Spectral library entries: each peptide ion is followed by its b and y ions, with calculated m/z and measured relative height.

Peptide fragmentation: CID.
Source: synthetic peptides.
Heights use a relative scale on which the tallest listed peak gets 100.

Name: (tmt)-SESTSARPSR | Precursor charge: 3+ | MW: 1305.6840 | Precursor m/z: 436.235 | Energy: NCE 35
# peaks
{131.579, 4} = y(2)++
{175.119, 18} = y(1)
{180.106, 8} = y(3)++
{258.156, 8} = y(4)++
{262.151, 6} = y(2)
{293.675, 16} = y(5)++
{317.202, 12} = b(1)
{337.191, 6} = y(6)++
{359.204, 100} = y(3)
{387.714, 4} = y(7)++
{431.230, 84} = y(8)++
{446.245, 56} = b(2)
{474.751, 38} = b(7)++
{495.752, 10} = y(9)++
{515.305, 24} = y(4)
{523.277, 4} = b(8)++
{533.277, 32} = b(3)
{566.793, 54} = b(9)++
{634.325, 22} = b(4)
{721.357, 22} = b(5)
{774.422, 2} = y(7)
{792.394, 8} = b(6)
$$$$

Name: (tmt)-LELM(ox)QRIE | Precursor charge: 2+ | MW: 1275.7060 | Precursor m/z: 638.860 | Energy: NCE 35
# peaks
{261.145, 4} = y(2)
{273.156, 1} = y(4)++
{343.254, 19} = b(1)
{417.246, 4} = y(3)
{467.737, 1} = y(7)++
{472.297, 48} = b(2)
{508.792, 100} = b(6)++
{545.304, 29} = y(4)
{565.334, 72} = b(7)++
{585.381, 27} = b(3)
{692.340, 4} = y(5)
{732.416, 21} = b(4)
{805.424, 23} = y(6)
{860.475, 7} = b(5)
{934.466, 21} = y(7)
{1016.576, 1} = b(6)
$$$$

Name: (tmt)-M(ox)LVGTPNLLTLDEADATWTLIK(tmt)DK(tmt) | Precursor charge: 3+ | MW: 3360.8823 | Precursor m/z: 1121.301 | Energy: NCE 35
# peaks
{376.276, 36} = y(1)
{490.290, 9} = b(2)
{491.303, 9} = y(2)
{589.358, 18} = b(3)
{681.431, 9} = y(7)++
{731.955, 9} = y(8)++
{747.427, 36} = b(5)
{767.474, 55} = y(9)++
{824.987, 9} = y(10)++
{848.561, 27} = y(3)
{860.506, 9} = y(11)++
{925.027, 27} = y(12)++
{958.523, 9} = b(7)
{961.645, 27} = y(4)
{1071.607, 36} = b(8)
{1074.729, 27} = y(5)
{1089.607, 100} = y(15)++
{1175.776, 27} = y(6)
{1184.691, 18} = b(9)
{1202.691, 9} = y(17)++
{1285.739, 18} = b(10)
{1308.238, 82} = y(19)++
{1358.762, 9} = y(20)++
{1361.856, 27} = y(7)
{1387.273, 36} = y(21)++
{1398.823, 9} = b(11)
{1436.301, 18} = b(22)++
{1462.903, 64} = y(8)
{1493.349, 91} = y(23)++
{1513.850, 18} = b(12)
{1533.940, 9} = y(9)
{1828.956, 18} = b(15)
$$$$